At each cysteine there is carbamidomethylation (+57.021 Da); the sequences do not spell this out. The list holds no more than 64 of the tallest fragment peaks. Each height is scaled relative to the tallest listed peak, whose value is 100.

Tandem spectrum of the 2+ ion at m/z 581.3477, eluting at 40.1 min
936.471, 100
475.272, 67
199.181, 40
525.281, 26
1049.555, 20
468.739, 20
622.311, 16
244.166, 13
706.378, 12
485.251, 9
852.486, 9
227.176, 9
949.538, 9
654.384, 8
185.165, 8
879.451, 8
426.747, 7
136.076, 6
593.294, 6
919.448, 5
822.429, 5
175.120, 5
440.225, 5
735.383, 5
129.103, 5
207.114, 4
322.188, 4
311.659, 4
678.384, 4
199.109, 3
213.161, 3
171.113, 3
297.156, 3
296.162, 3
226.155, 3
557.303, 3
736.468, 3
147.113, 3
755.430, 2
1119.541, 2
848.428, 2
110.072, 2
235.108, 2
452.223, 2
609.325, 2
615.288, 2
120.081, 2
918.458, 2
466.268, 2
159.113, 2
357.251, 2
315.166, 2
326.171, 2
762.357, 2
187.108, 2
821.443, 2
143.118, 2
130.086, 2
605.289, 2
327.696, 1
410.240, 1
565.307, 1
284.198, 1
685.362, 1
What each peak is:
129.103 → y1-18
130.086 → y1-17
147.113 → y1
185.165 → a2
213.161 → b2
226.155 → y2-18
244.166 → y2
296.162 → int. PPT
327.696 → y6^2+
357.251 → y3
426.747 → y8^2+
466.268 → y9-18^2+
475.272 → y9^2+
593.294 → int. PPTPAE
609.325 → int. PTPAEI
654.384 → y6
755.430 → y7
852.486 → y8
949.538 → y9
Top candidate: LVPPTPAEIPK
Probability: 0.99
Alternatives: none
Modifications: none
Chemical formula: C55H92N12O15
Monoisotopic mass: 1160.6805 Da
Share of listed intensity explained: 30%
Cleavages seen: 7 of 10
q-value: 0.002
Source protein: ATP synthase subunit g (atp5l, Q6P6E0)
Species: Danio rerio
Precursor neutral mass: 1160.681 Da
Peptide ends: one end was not made by the enzyme
Residues the ladder does not order: L1-V2, P6-E8

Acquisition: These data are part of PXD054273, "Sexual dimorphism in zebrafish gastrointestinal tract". Source organism: Danio rerio. Proteins were subjected to digestion with trypsin. The peptide ions were fragmented by HCD; the mass spectrometer was Q Exactive HF.